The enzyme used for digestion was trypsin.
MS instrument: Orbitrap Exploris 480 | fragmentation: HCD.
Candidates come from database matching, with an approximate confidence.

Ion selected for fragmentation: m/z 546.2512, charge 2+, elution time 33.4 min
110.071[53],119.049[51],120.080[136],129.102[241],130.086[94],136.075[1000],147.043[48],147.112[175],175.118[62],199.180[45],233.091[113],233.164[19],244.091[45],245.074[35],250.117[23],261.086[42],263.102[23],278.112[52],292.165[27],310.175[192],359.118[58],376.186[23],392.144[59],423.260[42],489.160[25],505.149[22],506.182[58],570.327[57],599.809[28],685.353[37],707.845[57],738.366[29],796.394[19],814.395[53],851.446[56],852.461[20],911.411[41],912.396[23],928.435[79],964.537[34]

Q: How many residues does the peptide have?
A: Residues: 8.

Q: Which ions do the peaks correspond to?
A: 147.112 -> y1, 310.175 -> y2, 423.260 -> y3, 570.327 -> y4, 685.353 -> y5, 814.395 -> y6, 928.435 -> y7, 278.112 -> b2, 129.102 -> y1-18, 130.086 -> y1-17, 292.165 -> y2-18, 911.411 -> y7-17, 261.086 -> b2-17, 250.117 -> a2, 244.091 -> internal NE, 245.074 -> internal ED, 263.102 -> internal DF, 359.118 -> internal NED, 376.186 -> internal DFI, 392.144 -> internal EDF, 506.182 -> internal NEDF, 120.080 -> imm F, 136.075 -> imm Y

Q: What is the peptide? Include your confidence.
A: {"YNEDFIYK": 0.99}